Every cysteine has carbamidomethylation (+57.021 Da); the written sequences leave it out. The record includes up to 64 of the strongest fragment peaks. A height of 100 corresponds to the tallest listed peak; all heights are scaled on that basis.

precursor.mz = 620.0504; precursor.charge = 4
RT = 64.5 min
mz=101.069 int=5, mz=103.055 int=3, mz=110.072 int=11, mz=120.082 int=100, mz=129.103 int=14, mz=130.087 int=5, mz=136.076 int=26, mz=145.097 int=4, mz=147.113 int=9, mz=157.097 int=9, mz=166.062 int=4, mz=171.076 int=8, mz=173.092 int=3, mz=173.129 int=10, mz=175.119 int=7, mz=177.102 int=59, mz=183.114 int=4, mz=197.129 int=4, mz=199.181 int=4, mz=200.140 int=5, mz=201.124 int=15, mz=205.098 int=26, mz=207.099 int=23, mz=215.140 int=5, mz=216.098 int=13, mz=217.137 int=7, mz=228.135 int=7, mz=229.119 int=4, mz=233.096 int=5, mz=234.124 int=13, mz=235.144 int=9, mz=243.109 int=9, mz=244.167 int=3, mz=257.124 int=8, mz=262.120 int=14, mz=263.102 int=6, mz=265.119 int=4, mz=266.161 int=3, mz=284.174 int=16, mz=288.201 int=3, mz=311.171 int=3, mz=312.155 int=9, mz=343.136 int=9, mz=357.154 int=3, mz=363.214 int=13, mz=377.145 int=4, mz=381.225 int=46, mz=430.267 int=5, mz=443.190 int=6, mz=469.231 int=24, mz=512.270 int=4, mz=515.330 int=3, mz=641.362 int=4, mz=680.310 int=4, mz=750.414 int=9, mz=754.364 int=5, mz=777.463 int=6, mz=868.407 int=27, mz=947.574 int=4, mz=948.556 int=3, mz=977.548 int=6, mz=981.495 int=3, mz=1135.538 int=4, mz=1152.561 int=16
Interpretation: GFNFDLTMINTAGNINNQMPHK
Posterior probability: 90%
Modified residues: none | Error: +3.9 ppm | Explained intensity: 68% | Neutral mass: 2476.172 Da | Stretches of unproven order: G1-F2, N3-A12, G13-N14, N17-Q18
Marked peaks: 110.072 imm. H, 120.082 imm. F, 129.103 y1-H2O, 130.087 y1-NH3, 145.097 int(TA-CO), 147.113 y1, 173.092 int(TA), 177.102 a2, 197.129 int(LT-H2O), 200.140 int(IN-CO), 201.124 int(DL-CO), 205.098 b2, 215.140 int(LT), 216.098 int(NT), 228.135 int(IN), 229.119 int(DL), 233.096 int(TM), 234.124 int(FN-CO), 243.109 int(NQ), 262.120 int(FN), 263.102 int(FD), 266.161 y2-H2O, 284.174 y2, 312.155 y5-NH3++, 357.154 int(NNQ), 363.214 y3-H2O, 377.145 int(NFD), 381.225 y3, 512.270 y4, 754.364 y6, 868.407 y7, 981.495 y8, 1135.538 b10-H2O, 1152.561 y10

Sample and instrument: Sample details: material: cell pellet. The proteins were cleaved with trypsin. Run on Q Exactive.